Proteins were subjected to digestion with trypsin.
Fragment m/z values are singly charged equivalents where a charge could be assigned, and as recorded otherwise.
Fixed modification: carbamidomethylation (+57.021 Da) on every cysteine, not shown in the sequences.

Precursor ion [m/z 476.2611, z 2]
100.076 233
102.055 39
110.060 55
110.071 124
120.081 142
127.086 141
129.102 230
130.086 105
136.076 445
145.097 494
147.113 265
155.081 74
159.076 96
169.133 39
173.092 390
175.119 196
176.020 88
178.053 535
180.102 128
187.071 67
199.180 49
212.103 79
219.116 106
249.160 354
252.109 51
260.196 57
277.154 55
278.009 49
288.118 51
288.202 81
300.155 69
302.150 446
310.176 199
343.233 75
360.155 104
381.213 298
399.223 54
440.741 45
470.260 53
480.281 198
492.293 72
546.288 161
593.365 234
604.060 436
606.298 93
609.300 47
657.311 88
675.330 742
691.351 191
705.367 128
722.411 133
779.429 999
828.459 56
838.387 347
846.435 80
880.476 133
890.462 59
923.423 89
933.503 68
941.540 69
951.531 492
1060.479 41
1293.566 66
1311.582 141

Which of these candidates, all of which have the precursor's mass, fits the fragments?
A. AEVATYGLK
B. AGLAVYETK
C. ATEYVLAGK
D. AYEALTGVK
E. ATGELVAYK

Choose E, ATGELVAYK.

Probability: 99%
Fragment matches: 147.113 y1; 310.176 y2; 381.213 y3; 480.281 y4; 593.365 y5; 722.411 y6; 779.429 y7; 880.476 y8; 440.741 y8^2+; 173.092 b2; 129.102 y1-H2O; 130.086 y1-NH3; 155.081 b2-H2O; 212.103 b3-H2O; 145.097 a2; 288.118 int. TGE; 300.155 int. GEL; 399.223 int. GELV; 102.055 imm E; 136.076 imm Y